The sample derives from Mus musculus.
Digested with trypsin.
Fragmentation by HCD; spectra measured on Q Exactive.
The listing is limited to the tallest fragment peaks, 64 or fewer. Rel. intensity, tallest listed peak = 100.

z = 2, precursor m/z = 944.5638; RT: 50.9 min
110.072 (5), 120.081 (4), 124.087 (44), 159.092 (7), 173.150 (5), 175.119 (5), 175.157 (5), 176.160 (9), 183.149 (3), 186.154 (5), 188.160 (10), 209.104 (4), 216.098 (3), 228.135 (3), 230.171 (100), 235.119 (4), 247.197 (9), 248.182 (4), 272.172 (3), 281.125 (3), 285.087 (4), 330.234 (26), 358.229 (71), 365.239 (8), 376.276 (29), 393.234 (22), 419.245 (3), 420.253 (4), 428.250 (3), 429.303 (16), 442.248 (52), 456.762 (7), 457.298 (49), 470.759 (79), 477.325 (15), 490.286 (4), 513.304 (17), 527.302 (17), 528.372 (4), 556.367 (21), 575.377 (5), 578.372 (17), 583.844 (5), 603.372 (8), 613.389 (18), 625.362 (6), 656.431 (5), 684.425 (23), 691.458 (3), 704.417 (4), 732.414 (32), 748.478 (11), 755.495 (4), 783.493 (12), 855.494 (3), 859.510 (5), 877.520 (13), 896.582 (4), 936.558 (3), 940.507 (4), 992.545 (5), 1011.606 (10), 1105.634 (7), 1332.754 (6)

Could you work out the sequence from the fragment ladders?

The neutral mass of the precursor (m/z 944.5638, 2+) is 1887.113 Da.

y fragments, read from the C-terminus, starting with one water and one proton (19.018):
y1 376.276: +357.258 = K(+229.16)
y2 477.325: +101.049 = T
y3 578.372: +101.047 = T
y4 691.458: +113.086 = L/I
y5 748.478: +57.020 = G
y6 877.520: +129.042 = E
y7 992.545: +115.025 = D
y8 1105.634: +113.089 = L/I
y? 1332.754: +227.120 = a gap, perhaps A + R, or L/I + N, or Q + V
From the last y ion up to MH+: 555.37 = unidentified residues

b series (read from the N-terminus; start 1.007, a proton):
b1 358.229: +357.222 = Q with the terminal +229.16
b2 457.298: +99.069 = V
b3 556.367: +99.069 = V
b4 613.389: +57.022 = G
b5 684.425: +71.036 = A
b6 783.493: +99.068 = V
b7 896.582: +113.089 = L/I
b8 1011.606: +115.024 = D

The match is the peptide [TMT6plex]-QVVGAVIDEGLTTK[TMT6plex]. Its calculated mass is 1887.108 Da. Note that the steps do not separate L from I.

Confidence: 0.99
Fragment ions: {"internal VGA": 228.135, "cleaved tag": 230.171, "a1": 330.234, "b1": 358.229, "y1": 376.276, "a2": 429.303, "b2": 457.298, "y2": 477.325, "a3": 528.372, "b3": 556.367, "y3": 578.372, "b4": 613.389, "a5": 656.431, "b5": 684.425, "y4": 691.458, "y5": 748.478, "a6": 755.495, "b6": 783.493, "y6-H2O": 859.510, "y6": 877.520, "b7": 896.582, "y7": 992.545, "b8": 1011.606, "y8": 1105.634, "y11": 1332.754}